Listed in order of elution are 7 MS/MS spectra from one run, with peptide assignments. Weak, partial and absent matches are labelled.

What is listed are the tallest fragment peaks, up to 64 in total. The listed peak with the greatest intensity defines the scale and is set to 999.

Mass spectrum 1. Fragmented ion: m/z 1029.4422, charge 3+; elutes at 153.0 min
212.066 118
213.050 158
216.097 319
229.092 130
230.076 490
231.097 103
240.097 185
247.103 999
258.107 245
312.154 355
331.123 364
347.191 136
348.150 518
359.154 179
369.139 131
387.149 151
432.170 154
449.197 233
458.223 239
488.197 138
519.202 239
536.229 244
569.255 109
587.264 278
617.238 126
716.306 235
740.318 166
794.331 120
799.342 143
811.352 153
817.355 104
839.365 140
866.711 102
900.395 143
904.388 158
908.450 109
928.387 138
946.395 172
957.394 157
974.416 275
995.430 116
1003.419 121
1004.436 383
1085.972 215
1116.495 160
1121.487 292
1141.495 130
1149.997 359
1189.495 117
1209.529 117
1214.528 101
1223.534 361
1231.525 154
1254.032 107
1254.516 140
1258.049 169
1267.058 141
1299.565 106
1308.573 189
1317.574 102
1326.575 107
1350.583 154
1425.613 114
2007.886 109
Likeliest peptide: unidentified

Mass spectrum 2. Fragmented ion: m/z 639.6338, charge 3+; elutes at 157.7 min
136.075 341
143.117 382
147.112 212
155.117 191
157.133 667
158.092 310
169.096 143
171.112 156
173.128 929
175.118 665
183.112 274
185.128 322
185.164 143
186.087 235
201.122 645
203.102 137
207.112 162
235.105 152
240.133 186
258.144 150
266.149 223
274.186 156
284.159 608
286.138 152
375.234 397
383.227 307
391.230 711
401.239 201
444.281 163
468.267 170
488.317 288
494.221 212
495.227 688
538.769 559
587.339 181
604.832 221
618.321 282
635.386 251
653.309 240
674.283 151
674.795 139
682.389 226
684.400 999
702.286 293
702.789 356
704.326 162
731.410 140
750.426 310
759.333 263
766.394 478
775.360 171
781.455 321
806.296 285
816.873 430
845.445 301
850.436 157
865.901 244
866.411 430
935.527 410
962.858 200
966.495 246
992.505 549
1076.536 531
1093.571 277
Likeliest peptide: LSTVLGGGEDPGPPAEIVR plus an iron(III) ion in place of three protons (+52.911 Da), site not determined - tentative
Matched peaks:
136.075 341 n/a
143.117 382 n/a
147.112 212 n/a
155.117 191 n/a
157.133 667 n/a
158.092 310 y1-NH3+
169.096 143 n/a
171.112 156 n/a
173.128 929 a2+
175.118 665 y1+
183.112 274 b2-H2O+
185.128 322 n/a
185.164 143 n/a
186.087 235 n/a
201.122 645 b2+
203.102 137 n/a
207.112 162 n/a
235.105 152 n/a
240.133 186 n/a
258.144 150 n/a
266.149 223 internal PPA
274.186 156 y2+
284.159 608 b3-H2O+
286.138 152 n/a
375.234 397 n/a
383.227 307 b4-H2O+
391.230 711 y7++
401.239 201 b4+
444.281 163 n/a
468.267 170 y9++
488.317 288 n/a
494.221 212 n/a
495.227 688 n/a
538.769 559 n/a
587.339 181 n/a
604.832 221 n/a
618.321 282 n/a
635.386 251 n/a
653.309 240 n/a
674.283 151 n/a
674.795 139 n/a
682.389 226 n/a
684.400 999 y6+
702.286 293 y14++
702.789 356 y14++ 13C
704.326 162 n/a
731.410 140 n/a
750.426 310 n/a
759.333 263 n/a
766.394 478 n/a
775.360 171 n/a
781.455 321 y7+
806.296 285 n/a
816.873 430 n/a
845.445 301 n/a
850.436 157 n/a
865.901 244 n/a
866.411 430 n/a
935.527 410 y9+
962.858 200 n/a
966.495 246 n/a
992.505 549 n/a
1076.536 531 n/a
1093.571 277 n/a

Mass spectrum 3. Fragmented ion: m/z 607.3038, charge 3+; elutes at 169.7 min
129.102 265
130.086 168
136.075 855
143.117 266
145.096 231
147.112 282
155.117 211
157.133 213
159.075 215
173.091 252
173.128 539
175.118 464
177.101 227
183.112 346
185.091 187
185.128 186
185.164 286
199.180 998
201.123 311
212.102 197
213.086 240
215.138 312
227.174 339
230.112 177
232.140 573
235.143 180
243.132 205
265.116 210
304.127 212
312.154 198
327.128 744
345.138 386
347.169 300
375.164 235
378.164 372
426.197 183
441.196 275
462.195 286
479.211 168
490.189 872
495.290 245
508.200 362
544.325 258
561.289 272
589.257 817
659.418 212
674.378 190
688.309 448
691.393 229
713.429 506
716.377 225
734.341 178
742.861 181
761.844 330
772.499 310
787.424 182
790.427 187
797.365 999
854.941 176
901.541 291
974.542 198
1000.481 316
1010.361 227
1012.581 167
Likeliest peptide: LIAFYDDNH(cam)ITIDGR - tentative or LIAFYDD(cam)NHITIDGR - doubtful or LIAFYD(cam)DNHITIDGR - doubtful
Same sequence; the site is what is uncertain.
Matched peaks, assuming the first:
129.102 265 n/a
130.086 168 n/a
136.075 855 Y immonium
143.117 266 n/a
145.096 231 n/a
147.112 282 n/a
155.117 211 n/a
157.133 213 n/a
159.075 215 n/a
173.091 252 n/a
173.128 539 n/a
175.118 464 y1+
177.101 227 n/a
183.112 346 n/a
185.091 187 n/a
185.128 186 n/a
185.164 286 n/a
199.180 998 a2+
201.123 311 n/a
212.102 197 n/a
213.086 240 n/a
215.138 312 n/a
227.174 339 b2+
230.112 177 n/a
232.140 573 y2+
235.143 180 n/a
243.132 205 n/a
265.116 210 n/a
304.127 212 n/a
312.154 198 n/a
327.128 744 n/a
345.138 386 n/a
347.169 300 y3+
375.164 235 n/a
378.164 372 n/a
426.197 183 n/a
441.196 275 n/a
462.195 286 n/a
479.211 168 n/a
490.189 872 n/a
495.290 245 n/a
508.200 362 n/a
544.325 258 n/a
561.289 272 y5+
589.257 817 n/a
659.418 212 n/a
674.378 190 y6+
688.309 448 y11++
691.393 229 n/a
713.429 506 n/a
716.377 225 n/a
734.341 178 n/a
742.861 181 n/a
761.844 330 y12++
772.499 310 n/a
787.424 182 n/a
790.427 187 n/a
797.365 999 y13++
854.941 176 n/a
901.541 291 n/a
974.542 198 n/a
1000.481 316 n/a
1010.361 227 n/a
1012.581 167 n/a

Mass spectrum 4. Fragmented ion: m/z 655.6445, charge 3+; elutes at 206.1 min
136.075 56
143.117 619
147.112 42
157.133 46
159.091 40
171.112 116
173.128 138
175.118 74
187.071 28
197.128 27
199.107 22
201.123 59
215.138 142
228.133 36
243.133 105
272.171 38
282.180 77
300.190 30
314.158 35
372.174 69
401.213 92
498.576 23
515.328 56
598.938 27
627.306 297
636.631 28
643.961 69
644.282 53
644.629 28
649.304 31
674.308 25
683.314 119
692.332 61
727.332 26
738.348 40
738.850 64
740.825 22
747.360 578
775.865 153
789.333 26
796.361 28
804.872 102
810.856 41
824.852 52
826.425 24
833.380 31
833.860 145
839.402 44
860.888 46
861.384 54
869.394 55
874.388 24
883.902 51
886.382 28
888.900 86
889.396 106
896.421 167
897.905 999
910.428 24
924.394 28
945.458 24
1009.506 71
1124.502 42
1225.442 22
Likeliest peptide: no peptide assigned

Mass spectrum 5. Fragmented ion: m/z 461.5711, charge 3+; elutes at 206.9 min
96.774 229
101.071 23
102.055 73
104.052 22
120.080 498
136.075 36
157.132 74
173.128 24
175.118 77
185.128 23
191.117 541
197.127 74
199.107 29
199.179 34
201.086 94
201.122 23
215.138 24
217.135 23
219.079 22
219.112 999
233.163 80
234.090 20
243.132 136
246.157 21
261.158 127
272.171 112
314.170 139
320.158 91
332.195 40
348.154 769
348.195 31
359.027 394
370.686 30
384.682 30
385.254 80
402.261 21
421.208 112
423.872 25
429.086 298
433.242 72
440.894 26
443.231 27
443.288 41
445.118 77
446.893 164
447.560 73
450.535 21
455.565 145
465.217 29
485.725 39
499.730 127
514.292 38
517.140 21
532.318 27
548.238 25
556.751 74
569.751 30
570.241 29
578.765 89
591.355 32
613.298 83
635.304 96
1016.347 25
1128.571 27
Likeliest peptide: LLNLFETELPR with a potassium ion in place of a proton (+37.956 Da); the site is not settled - tentative
Matched peaks:
96.774 229 n/a
101.071 23 n/a
102.055 73 E immonium
104.052 22 n/a
120.080 498 F immonium
136.075 36 n/a
157.132 74 n/a
173.128 24 n/a
175.118 77 y1+
185.128 23 n/a
191.117 541 n/a
197.127 74 n/a
199.107 29 n/a
199.179 34 a2+
201.086 94 n/a
201.122 23 n/a
215.138 24 n/a
217.135 23 n/a
219.079 22 n/a
219.112 999 n/a
233.163 80 n/a
234.090 20 n/a
243.132 136 n/a
246.157 21 n/a
261.158 127 n/a
272.171 112 y2+
314.170 139 n/a
320.158 91 n/a
332.195 40 n/a
348.154 769 n/a
348.195 31 n/a
359.027 394 n/a
370.686 30 n/a
384.682 30 n/a
385.254 80 y3+
402.261 21 n/a
421.208 112 n/a
423.872 25 n/a
429.086 298 n/a
433.242 72 n/a
440.894 26 n/a
443.231 27 n/a
443.288 41 n/a
445.118 77 n/a
446.893 164 n/a
447.560 73 n/a
450.535 21 n/a
455.565 145 precursor-H2O+++
465.217 29 y7++
485.725 39 n/a
499.730 127 n/a
514.292 38 y4+
517.140 21 n/a
532.318 27 n/a
548.238 25 n/a
556.751 74 n/a
569.751 30 n/a
570.241 29 n/a
578.765 89 y9++
591.355 32 n/a
613.298 83 n/a
635.304 96 y10++
1016.347 25 n/a
1128.571 27 n/a

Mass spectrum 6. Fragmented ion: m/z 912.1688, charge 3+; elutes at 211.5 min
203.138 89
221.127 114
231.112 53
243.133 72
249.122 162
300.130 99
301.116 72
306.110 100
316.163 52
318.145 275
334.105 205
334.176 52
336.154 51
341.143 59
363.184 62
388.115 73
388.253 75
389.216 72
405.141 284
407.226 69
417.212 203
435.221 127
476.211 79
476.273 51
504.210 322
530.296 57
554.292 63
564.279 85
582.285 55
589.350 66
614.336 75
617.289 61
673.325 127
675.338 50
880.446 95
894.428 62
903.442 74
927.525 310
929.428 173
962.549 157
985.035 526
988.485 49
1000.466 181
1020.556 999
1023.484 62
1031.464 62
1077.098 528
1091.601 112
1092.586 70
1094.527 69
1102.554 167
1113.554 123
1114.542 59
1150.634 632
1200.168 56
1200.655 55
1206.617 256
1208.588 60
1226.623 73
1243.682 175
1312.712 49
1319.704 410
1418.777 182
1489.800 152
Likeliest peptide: FTSVFIAN(deam)GASGLRPITSADQLVQLK - fairly confident
Matched peaks:
203.138 89 n/a
221.127 114 a2+
231.112 53 b2-H2O+
243.133 72 n/a
249.122 162 b2+
300.130 99 n/a
301.116 72 n/a
306.110 100 n/a
316.163 52 internal SVF-H2O
318.145 275 b3-H2O+
334.105 205 n/a
334.176 52 internal SVF
336.154 51 b3+
341.143 59 n/a
363.184 62 n/a
388.115 73 n/a
388.253 75 y3+
389.216 72 n/a
405.141 284 n/a
407.226 69 a4+
417.212 203 b4-H2O+
435.221 127 b4+
476.211 79 n/a
476.273 51 n/a
504.210 322 n/a
530.296 57 n/a
554.292 63 a5+
564.279 85 b5-H2O+
582.285 55 b5+
589.350 66 n/a
614.336 75 n/a
617.289 61 n/a
673.325 127 n/a
675.338 50 n/a
880.446 95 n/a
894.428 62 n/a
903.442 74 n/a
927.525 310 y18++
929.428 173 n/a
962.549 157 n/a
985.035 526 y19++
988.485 49 n/a
1000.466 181 n/a
1020.556 999 y20++
1023.484 62 n/a
1031.464 62 n/a
1077.098 528 y21++
1091.601 112 n/a
1092.586 70 n/a
1094.527 69 n/a
1102.554 167 n/a
1113.554 123 n/a
1114.542 59 n/a
1150.634 632 y22++
1200.168 56 y23++
1200.655 55 n/a
1206.617 256 n/a
1208.588 60 n/a
1226.623 73 n/a
1243.682 175 y24++
1312.712 49 n/a
1319.704 410 n/a
1418.777 182 n/a
1489.800 152 n/a

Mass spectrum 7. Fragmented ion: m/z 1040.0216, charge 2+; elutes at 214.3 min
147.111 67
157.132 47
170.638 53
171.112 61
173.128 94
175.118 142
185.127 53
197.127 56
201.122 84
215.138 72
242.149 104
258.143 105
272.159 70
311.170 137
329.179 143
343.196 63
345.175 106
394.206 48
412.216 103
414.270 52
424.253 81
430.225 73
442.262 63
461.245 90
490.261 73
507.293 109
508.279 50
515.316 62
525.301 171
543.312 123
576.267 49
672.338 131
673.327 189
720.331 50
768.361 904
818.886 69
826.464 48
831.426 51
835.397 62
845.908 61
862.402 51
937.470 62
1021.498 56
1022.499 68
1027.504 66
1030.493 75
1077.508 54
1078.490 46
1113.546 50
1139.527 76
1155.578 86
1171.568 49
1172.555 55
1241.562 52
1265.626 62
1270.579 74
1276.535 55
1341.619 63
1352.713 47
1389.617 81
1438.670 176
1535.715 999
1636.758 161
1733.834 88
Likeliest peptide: SIGALTPPAMSDQFC(cam)ELIK with an M+1 precursor - confident
Matched peaks:
147.111 67 y1+
157.132 47 internal AL-CO
170.638 53 n/a
171.112 61 internal IG
173.128 94 a2+
175.118 142 n/a
185.127 53 internal AL
197.127 56 internal LT-H2O
201.122 84 b2+
215.138 72 internal LT
242.149 104 internal IGA
258.143 105 b3+
272.159 70 n/a
311.170 137 b4-H2O+
329.179 143 b4+
343.196 63 internal GALT
345.175 106 n/a
394.206 48 n/a
412.216 103 n/a
414.270 52 a5+
424.253 81 b5-H2O+
430.225 73 n/a
442.262 63 b5+
461.245 90 n/a
490.261 73 n/a
507.293 109 n/a
508.279 50 n/a
515.316 62 a6+
525.301 171 b6-H2O+
543.312 123 b6+
576.267 49 n/a
672.338 131 n/a
673.327 189 n/a
720.331 50 n/a
768.361 904 y13++
818.886 69 y14++
826.464 48 n/a
831.426 51 n/a
835.397 62 n/a
845.908 61 n/a
862.402 51 n/a
937.470 62 y7+
1021.498 56 n/a
1022.499 68 n/a
1027.504 66 n/a
1030.493 75 precursor-H2O++
1077.508 54 n/a
1078.490 46 n/a
1113.546 50 n/a
1139.527 76 y9+
1155.578 86 n/a
1171.568 49 n/a
1172.555 55 n/a
1241.562 52 n/a
1265.626 62 n/a
1270.579 74 y10+
1276.535 55 n/a
1341.619 63 y11+
1352.713 47 n/a
1389.617 81 n/a
1438.670 176 y12+
1535.715 999 y13+
1636.758 161 y14+
1733.834 88 n/a

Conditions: Peptides were produced with trypsin as the protease. Mass spectrometer Q Exactive, fragmentation HCD.